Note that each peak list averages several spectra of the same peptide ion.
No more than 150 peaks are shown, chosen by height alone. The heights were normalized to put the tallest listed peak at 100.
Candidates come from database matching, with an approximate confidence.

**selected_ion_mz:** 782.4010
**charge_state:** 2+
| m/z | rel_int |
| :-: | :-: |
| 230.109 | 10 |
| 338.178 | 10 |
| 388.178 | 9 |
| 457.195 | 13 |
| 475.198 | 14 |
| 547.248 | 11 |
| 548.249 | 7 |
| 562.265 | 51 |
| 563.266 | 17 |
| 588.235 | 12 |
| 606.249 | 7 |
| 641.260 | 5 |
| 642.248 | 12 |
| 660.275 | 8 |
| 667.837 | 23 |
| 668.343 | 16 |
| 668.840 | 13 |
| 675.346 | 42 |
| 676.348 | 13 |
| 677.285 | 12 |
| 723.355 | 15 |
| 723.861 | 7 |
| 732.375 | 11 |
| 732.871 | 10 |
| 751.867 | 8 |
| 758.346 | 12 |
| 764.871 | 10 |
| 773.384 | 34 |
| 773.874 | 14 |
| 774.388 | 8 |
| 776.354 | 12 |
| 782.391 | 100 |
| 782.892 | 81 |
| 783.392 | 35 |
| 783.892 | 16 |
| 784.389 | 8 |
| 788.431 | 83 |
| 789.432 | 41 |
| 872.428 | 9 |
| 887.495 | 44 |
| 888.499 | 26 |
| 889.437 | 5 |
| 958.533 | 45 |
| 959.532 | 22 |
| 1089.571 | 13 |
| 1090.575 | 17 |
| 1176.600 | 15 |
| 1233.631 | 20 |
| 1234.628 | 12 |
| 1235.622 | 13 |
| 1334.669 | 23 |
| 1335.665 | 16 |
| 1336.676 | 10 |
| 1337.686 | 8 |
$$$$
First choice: TQTGSMAVLLSHYR
Assignment confidence: 99%
Competing matches: none in contention
Calculated monoisotopic mass: 1562.7875 Da
Intensity explained: 88%
Residues the ladder does not order: T1-Q2, S11-H12, Y13-R14
Labelled peaks:
p++	782.391
y6	788.431
p++ iso1	782.892
y4	562.265
y8	958.533
y7	887.495
y5	675.346
y6 iso1	789.432
p++ iso2	783.392
p-H2O++	773.384
y7 iso1	888.499
y12	1334.669
y12++	667.837
y8 iso1	959.532
y11	1233.631
y4 iso1	563.266
y12++ iso1	668.343
p++ iso3	783.892
y12 iso1	1335.665
y13-NH3++	723.355
y10	1176.600
p-NH3++	773.874
b5	475.198
b5-H2O	457.195
y5 iso1	676.348
y12++ iso2	668.840
y11 iso2	1235.622
b6-H2O	588.235
b8-H2O	758.346
b7	677.285
y11 iso1	1234.628
b8	776.354
y12 iso2	1336.676
b2	230.109
y2	338.178
b4	388.178
y12 iso3	1337.686
p-NH3++ iso1	774.388
y13-NH3++ iso1	723.861
b6	606.249
b9	889.437

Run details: Organism(s): Zea mays. Which fragmentation method? CID.